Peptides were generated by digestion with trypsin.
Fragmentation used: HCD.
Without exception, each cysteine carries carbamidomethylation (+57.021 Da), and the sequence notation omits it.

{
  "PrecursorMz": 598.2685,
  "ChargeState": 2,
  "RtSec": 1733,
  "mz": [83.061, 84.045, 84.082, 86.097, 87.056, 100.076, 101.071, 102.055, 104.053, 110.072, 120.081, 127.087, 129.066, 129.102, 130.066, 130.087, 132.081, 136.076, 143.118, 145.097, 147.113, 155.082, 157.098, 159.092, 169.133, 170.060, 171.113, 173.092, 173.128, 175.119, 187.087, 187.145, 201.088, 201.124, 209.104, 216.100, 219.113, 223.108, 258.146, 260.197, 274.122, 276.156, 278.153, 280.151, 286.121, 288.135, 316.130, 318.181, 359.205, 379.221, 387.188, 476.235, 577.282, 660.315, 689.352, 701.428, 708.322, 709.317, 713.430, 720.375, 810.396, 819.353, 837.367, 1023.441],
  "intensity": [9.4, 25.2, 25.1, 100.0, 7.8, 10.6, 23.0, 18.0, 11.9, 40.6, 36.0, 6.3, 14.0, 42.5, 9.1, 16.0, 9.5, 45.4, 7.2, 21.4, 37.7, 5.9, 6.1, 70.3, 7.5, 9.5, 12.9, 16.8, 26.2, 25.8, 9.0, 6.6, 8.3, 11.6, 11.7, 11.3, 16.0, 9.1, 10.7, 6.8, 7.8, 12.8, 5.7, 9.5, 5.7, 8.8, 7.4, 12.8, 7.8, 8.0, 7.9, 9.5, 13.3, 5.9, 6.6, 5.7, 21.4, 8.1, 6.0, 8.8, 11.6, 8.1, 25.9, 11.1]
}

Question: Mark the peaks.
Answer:
84.045,imm. E-H2O
84.082,imm. K-NH3
102.055,imm. E
104.053,imm. M
129.102,y1-H2O
130.087,y1-NH3
145.097,a2
147.113,y1
155.082,b2-H2O
159.092,imm. W
173.092,b2
258.146,y2-H2O
276.156,y2
387.188,y3-H2O
476.235,y4
577.282,y5
708.322,y6
819.353,y7-H2O
837.367,y7
1023.441,y8

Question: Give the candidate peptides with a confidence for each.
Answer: ATWEMTAEEK [confident]